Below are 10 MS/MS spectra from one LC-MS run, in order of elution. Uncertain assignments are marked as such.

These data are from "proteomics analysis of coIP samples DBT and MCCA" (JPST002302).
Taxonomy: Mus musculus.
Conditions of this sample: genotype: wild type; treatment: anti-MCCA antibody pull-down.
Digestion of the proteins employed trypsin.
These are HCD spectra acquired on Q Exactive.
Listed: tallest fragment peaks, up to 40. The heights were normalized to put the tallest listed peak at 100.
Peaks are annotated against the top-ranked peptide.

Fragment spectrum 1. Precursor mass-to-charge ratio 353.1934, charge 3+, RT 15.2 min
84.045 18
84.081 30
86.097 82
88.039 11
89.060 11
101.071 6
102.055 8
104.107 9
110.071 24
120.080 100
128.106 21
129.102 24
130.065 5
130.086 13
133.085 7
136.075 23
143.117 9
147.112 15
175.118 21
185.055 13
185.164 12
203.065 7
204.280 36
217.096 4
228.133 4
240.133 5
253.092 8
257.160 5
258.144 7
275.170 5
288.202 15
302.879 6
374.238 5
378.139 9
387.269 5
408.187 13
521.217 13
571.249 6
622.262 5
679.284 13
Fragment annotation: 147.112 [y1+ +K] | 275.170 [y2+ +Q] | 374.238 [y3+ +V] | 408.187 [b3+ +(ac)-IDH] | 571.249 [b4+ +Y] | 129.102 [y1-H2O+] | 130.086 [y1-NH3+] | 257.160 [y2-H2O+] | 258.144 [y2-NH3+] | 128.106 [a1+] | 84.045 [Imm-Q-NH3] | 84.081 [Imm-K-NH3] | 86.097 [Imm-L/I] | 88.039 [Imm-D] | 101.071 [Imm-Q] | 110.071 [Imm-H] | 136.075 [Imm-Y]
Rank 1: (ac)-IDHYIVQK
Assignment confidence: fair

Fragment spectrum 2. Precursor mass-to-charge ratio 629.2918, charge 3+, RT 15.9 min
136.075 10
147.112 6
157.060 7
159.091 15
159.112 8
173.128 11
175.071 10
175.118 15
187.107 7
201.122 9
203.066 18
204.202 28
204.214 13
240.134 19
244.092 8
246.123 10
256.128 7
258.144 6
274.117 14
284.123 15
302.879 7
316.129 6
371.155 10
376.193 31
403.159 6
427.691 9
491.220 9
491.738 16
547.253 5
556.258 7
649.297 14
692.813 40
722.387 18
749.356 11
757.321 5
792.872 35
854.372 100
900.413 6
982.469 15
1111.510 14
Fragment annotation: 175.118 [y1+ +R] | 376.193 [y4+ +GGS] | 491.220 [y5+ +D] | 757.321 [y7+ +EH] | 854.372 [y8+ +P] | 427.691 [y8++] | 982.469 [y9+ +K] | 491.738 [y9++] | 1111.510 [y10+ +E] | 556.258 [y10++] | 649.297 [y11++ +W] | 692.813 [y12++ +S] | 749.356 [y13++ +L] | 792.872 [y14++ +S] | 203.066 [b2+ +N(deam)S] | 547.253 [y10-H2O++] | 284.123 [b3-H2O+] | 371.155 [b4-H2O+] | 175.071 [a2+] | 159.112 [internal SV-CO] | 173.128 [internal SL-CO] | 187.107 [internal SV] | 201.122 [internal SL] | 240.134 [internal EK-H2O] | 246.123 [internal SW-CO] | 258.144 [internal EK] | 274.117 [internal SW] | 316.129 [internal WE] | 403.159 [internal SWE] | 159.091 [Imm-W]
Rank 1: N(deam)SVSLSWEKPEHDGGSR
Assignment confidence: firm
Theoretical neutral mass: 1884.8602 Da
Precursor mass error: -3.5 ppm
Matched intensity: 82%
Source protein: Titin (Ttn, A2ASS6)
Location: 23852-23868
Taxon: Mus musculus

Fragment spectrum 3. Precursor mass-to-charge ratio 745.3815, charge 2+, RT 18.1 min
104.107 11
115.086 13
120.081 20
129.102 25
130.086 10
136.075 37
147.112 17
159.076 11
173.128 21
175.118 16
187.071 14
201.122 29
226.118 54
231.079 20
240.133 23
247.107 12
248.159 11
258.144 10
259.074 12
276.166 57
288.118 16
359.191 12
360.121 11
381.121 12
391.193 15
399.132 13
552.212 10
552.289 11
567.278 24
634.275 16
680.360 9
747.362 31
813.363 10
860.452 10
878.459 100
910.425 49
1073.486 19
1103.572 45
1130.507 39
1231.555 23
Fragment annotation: 147.112 [y1+ +K] | 248.159 [y2+ +T] | 567.278 [y4+ +TW(diox)] | 680.360 [y5+ +I] | 878.459 [y7+ +PT] | 1103.572 [y9+ +PQ] | 552.289 [y9++] | 201.122 [b2+ +VT] | 258.144 [b3+ +G] | 129.102 [y1-H2O+] | 130.086 [y1-NH3+] | 860.452 [y7-H2O+] | 240.133 [b3-H2O+] | 173.128 [a2+] | 288.118 [internal TGE]
Rank 1: VTGEPQPTITW(diox)TK
Assignment confidence: good
Theoretical neutral mass: 1488.7460 Da
Precursor mass error: +1.6 ppm
Matched intensity: 40%
Source protein: Titin (Ttn, A2ASS6)
Location: 34664-34676
Taxon: Mus musculus

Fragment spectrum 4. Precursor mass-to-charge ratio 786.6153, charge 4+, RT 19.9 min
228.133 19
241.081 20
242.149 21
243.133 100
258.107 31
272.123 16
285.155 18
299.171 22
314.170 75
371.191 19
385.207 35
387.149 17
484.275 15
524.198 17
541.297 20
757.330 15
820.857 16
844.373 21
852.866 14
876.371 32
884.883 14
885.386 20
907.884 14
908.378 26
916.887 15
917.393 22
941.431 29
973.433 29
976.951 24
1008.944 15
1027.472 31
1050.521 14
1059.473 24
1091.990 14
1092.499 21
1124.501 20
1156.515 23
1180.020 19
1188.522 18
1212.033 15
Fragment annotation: 852.866 [y13++] | 916.887 [y14++ +Q] | 973.433 [y15++ +I] | 1008.944 [y16++ +A] | 1059.473 [y17++ +T] | 1188.522 [y19++ +EE] | 243.133 [b2+ +LE] | 314.170 [b3+ +A] | 385.207 [b4+ +A] | 484.275 [b5+ +V] | 541.297 [b6+ +G] | 820.857 [y13-CH4SO++] | 884.883 [y14-CH4SO++] | 907.884 [y14-H2O++] | 908.378 [y14-NH3++] | 941.431 [y15-CH4SO++] | 976.951 [y16-CH4SO++] | 1027.472 [y17-CH4SO++] | 1156.515 [y19-CH4SO++] | 228.133 [internal VQ] | 242.149 [internal IQ] | 258.107 [internal QE] | 272.123 [internal EAA] | 285.155 [internal GVQ] | 299.171 [internal AAVG] | 371.191 [internal EAAV] | 387.149 [internal QEE] | 885.386 [y14-CH4SO++ M+1] | 917.393 [y14++ M+1]
Rank 1: LEAAVGVQEETAIQQDQM(ox)HLTHEQM(diox)MK
Assignment confidence: speculative
Also possible: LEAAVGVQEETAIQQDQM(ox)HLTHEQMM(diox)K (speculative); LEAAVGVQEETAIQQDQMHLTHEQM(diox)M(ox)K (speculative)
The site of the modification is ambiguous.

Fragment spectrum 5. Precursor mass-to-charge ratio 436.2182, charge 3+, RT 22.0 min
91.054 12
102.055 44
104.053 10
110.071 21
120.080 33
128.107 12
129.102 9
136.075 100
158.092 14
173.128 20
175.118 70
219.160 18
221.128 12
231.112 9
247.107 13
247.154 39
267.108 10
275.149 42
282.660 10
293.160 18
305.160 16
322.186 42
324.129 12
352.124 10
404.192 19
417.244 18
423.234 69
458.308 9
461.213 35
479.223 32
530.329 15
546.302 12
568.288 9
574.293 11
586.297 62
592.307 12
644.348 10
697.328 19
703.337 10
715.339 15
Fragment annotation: 175.118 [y1+ +R] | 322.186 [y2+ +F] | 423.234 [y3+ +T] | 586.297 [y4+ +Y] | 715.339 [y5+ +E] | 293.160 [b2+ +(ac)-LH] | 479.223 [b4+ +EG] | 592.307 [b5+ +I] | 158.092 [y1-NH3+] | 305.160 [y2-NH3+] | 568.288 [y4-H2O+] | 697.328 [y5-H2O+] | 275.149 [b2-H2O+] | 404.192 [b3-H2O+] | 461.213 [b4-H2O+] | 231.112 [b4-H2O++] | 574.293 [b5-H2O+] | 703.337 [b6-H2O+] | 128.107 [a1+] | 267.108 [internal HE] | 324.129 [internal HEG] | 102.055 [Imm-E] | 110.071 [Imm-H] | 120.080 [Imm-F] | 136.075 [Imm-Y]
Rank 1: (ac)-LHEGIEYTFR
Assignment confidence: good
Theoretical neutral mass: 1305.6354 Da
Precursor mass error: -2.0 ppm
Matched intensity: 77%
Source protein: Titin (Ttn, A2ASS6)
Location: 21929-21938
Taxon: Mus musculus

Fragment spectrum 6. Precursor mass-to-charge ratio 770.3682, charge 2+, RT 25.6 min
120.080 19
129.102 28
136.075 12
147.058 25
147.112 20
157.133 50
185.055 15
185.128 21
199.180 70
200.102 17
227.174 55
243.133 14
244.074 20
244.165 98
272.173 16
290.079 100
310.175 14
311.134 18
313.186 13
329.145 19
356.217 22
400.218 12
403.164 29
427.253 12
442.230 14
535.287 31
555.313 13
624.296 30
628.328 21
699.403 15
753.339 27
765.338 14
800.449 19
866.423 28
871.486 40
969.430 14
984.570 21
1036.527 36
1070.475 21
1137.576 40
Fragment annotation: 147.112 [y1+ +K] | 310.175 [y2+ +Y] | 624.296 [y5+ +GQE] | 753.339 [y6+ +E] | 866.423 [y7+ +I] | 1036.527 [y9+ +GL] | 1137.576 [y10+ +T] | 290.079 [b2+ +C(pam)D] | 403.164 [b3+ +I] | 129.102 [y1-H2O+] | 147.058 [a1+] | 356.217 [internal LIE] | 136.075 [Imm-Y]
Rank 1: C(pam)DITGLIEGQEYK
Assignment confidence: fair

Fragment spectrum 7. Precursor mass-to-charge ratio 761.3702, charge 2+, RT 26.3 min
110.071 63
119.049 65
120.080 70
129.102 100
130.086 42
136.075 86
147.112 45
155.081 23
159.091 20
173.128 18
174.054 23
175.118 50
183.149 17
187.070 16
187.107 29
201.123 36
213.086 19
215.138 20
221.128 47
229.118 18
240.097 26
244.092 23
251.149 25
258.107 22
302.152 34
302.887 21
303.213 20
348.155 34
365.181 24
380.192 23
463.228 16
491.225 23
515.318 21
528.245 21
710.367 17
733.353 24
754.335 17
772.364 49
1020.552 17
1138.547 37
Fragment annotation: 147.112 [y1+ +K] | 365.181 [y2+ +W(diox)] | 528.245 [y3+ +Y] | 772.364 [y5+ +PF] | 258.107 [b2+ +QE] | 129.102 [y1-H2O+] | 130.086 [y1-NH3+] | 348.155 [y2-NH3+] | 240.097 [b2-H2O+] | 491.225 [b4-NH3+] | 733.353 [b6-NH3+] | 251.149 [internal LH] | 380.192 [internal ELH] | 110.071 [Imm-H] | 120.080 [Imm-F] | 136.075 [Imm-Y] | 159.091 [Imm-W]
Rank 1: QELHLEPFYW(diox)K
Assignment confidence: good
Theoretical neutral mass: 1520.7300 Da
Precursor mass error: -2.7 ppm
Matched intensity: 53%
Source protein: Laminin subunit alpha-2 (Lama2, Q60675)
Location: 1222-1232
Taxon: Mus musculus

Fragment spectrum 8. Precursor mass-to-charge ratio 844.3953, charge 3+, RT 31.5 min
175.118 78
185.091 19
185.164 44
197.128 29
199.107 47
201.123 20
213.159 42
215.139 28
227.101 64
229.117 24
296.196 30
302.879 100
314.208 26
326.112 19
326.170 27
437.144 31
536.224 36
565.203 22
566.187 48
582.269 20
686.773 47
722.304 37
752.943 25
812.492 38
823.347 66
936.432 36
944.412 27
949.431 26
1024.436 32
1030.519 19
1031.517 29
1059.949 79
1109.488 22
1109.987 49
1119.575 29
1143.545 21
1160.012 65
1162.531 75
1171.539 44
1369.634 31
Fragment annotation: 175.118 [y1+ +R] | 536.224 [y5+] | 722.304 [y6+ +W] | 823.347 [y7+ +T] | 936.432 [y8+ +I] | 1162.531 [y10+ +PE] | 944.412 [y17++] | 1024.436 [y18++ +C(cam)] | 1059.949 [y19++ +A] | 1109.488 [y20++ +V] | 1160.012 [y21++ +T] | 213.159 [b2+ +VL] | 314.208 [b3+ +T] | 1171.539 [b11+] | 1369.634 [b13+ +PT] | 296.196 [b3-H2O+] | 185.164 [a2+] | 1143.545 [a11+] | 197.128 [internal LT-H2O] | 199.107 [internal PT] | 201.123 [internal TV] | 215.139 [internal LT] | 227.101 [internal PE] | 1109.987 [y20++ M+1]
Rank 1: VLTVAC(cam)AFTGEPTPEITWSC(cam)GGR plus a sodium ion in place of a proton (+21.982 Da), site not determined
Assignment confidence: good
Source protein: Titin (Ttn, A2ASS6)
Location: 35134-35156
Taxon: Mus musculus

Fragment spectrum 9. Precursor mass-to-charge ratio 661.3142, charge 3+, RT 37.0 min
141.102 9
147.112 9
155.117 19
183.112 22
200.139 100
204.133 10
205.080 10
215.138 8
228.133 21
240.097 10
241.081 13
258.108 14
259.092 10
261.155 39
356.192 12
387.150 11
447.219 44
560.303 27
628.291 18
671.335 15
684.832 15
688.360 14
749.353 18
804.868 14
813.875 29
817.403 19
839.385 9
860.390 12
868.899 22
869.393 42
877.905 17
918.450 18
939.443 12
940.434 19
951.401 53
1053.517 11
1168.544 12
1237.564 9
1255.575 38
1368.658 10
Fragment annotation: 147.112 [y1+ +K] | 204.133 [y2+ +G] | 261.155 [y3+ +G] | 447.219 [y5+ +GE] | 560.303 [y6+ +L] | 688.360 [y7+ +Q] | 817.403 [y8+ +E] | 918.450 [y9+ +T] | 1168.544 [y11+ +D(na)L] | 1255.575 [y12+ +S] | 628.291 [y12++] | 1368.658 [y13+ +I] | 684.832 [y13++] | 749.353 [y14++ +E] | 813.875 [y15++ +E] | 877.905 [y16++ +Q] | 228.133 [b2+ +NL] | 356.192 [b3+ +Q] | 951.401 [b8+] | 671.335 [y7-NH3+] | 1237.564 [y12-H2O+] | 804.868 [y15-H2O++] | 868.899 [y16-H2O++] | 869.393 [y16-NH3++] | 200.139 [a2+] | 215.138 [internal LT] | 240.097 [internal QE-H2O] | 241.081 [internal EE-H2O] | 258.108 [internal QE] | 259.092 [internal EE] | 387.150 [internal QEE]
Rank 1: NLQEEISDLTEQLGEGGK with a sodium ion in place of a proton (+21.982 Da) (unlocalised)
Assignment confidence: good
Source protein: Myosin-6 (Myh6, Q02566)
Location: 1506-1523
Taxon: Mus musculus

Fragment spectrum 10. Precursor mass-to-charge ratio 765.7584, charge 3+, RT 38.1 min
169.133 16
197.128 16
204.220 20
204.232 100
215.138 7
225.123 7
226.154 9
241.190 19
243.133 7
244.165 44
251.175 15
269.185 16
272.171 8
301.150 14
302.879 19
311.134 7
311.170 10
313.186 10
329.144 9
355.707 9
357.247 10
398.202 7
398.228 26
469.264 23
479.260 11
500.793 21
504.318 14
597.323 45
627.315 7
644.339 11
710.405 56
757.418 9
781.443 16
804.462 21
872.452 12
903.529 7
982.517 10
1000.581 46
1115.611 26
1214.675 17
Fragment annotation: 244.165 [y2+ +PK] | 357.247 [y3+ +L] | 504.318 [y4+ +F] | 804.462 [y7+ +NSV] | 903.529 [y8+ +V] | 1000.581 [y9+ +P] | 500.793 [y9++] | 1115.611 [y10+ +D] | 1214.675 [y11+ +V] | 269.185 [b2+ +(ac)-LL] | 398.228 [b3+ +E] | 469.264 [b4+ +A] | 597.323 [b5+ +Q] | 710.405 [b6+ +L] | 781.443 [b7+ +A] | 982.517 [b10+ +SGG] | 226.154 [y2-H2O+] | 251.175 [b2-H2O+] | 241.190 [a2+] | 169.133 [internal PV-CO] | 197.128 [internal PV] | 215.138 [internal LE-CO] | 225.123 [internal LE-H2O] | 243.133 [internal LE] | 301.150 [internal VNS] | 311.134 [internal EAQ-H2O] | 311.170 [internal PVN] | 313.186 [internal AQL] | 329.144 [internal EAQ] | 398.202 [internal PVNS] | 644.339 [internal PVNSVF]
Rank 1: (ac)-LLEAQLASGGVVDPVNSVFLPK
Assignment confidence: good
Theoretical neutral mass: 2294.2522 Da
Precursor mass error: +0.5 ppm
Matched intensity: 74%
Source protein: Desmoplakin (Dsp, E9Q557)
Location: 2136-2157
Taxon: Mus musculus